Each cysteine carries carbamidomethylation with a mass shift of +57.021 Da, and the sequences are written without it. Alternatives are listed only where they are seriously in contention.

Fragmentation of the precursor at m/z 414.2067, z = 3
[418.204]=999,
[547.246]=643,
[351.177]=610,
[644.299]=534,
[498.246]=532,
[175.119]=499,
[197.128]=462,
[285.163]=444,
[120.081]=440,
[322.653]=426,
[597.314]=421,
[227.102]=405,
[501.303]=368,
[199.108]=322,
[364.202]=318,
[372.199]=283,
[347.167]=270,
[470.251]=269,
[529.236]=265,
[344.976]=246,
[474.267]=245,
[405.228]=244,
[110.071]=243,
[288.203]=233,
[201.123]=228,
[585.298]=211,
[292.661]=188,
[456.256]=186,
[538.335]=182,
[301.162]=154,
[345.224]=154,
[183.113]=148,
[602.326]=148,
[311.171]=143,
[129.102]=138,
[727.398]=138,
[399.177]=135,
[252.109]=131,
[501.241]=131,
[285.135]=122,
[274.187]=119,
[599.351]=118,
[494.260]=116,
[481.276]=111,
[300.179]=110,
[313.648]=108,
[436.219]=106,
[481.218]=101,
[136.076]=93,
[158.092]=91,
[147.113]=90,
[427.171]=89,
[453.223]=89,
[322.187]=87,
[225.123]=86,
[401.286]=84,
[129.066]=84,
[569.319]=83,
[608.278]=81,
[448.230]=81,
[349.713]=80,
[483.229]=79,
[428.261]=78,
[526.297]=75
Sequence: VNHFVPEAGS[Formyl]R
Posterior probability: 0.90
Other possibilities: none
Elemental formula: C54H81N17O17
Precursor mass error: -1.1 ppm
Intensity explained: 57%
Protein match: Collagen alpha-3(VI) chain (COL6A3, P12111)
Position in protein: 1728-1738
Precursor neutral mass: 1239.598 Da
Explained peaks:
- imm(H), 110.071
- imm(F), 120.081
- internal AG, 129.066
- y1-NH3+, 158.092
- y1+, 175.119
- internal VP, 197.128
- internal PE-CO, 199.108
- internal PE, 227.102
- internal NH, 252.109
- internal HF, 285.135
- y6-H2O++, 313.648
- y6++, 322.653
- y3+, 347.167
- b3+, 351.177
- internal NHF, 399.177
- y4+, 418.204
- a4+, 470.251
- b4-NH3+, 481.218
- b4+, 498.246
- y5-H2O+, 529.236
- y5+, 547.246
- a5+, 569.319
- b5+, 597.314
- y6+, 644.299

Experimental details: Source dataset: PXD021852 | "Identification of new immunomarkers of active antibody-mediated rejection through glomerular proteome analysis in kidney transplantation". This sample is of Homo sapiens origin. The sample: material: laser-microdissected glomeruli from FFPE kidney allograft biopsy. Peptides were generated by digestion with trypsin. Instrument: Orbitrap Fusion Lumos.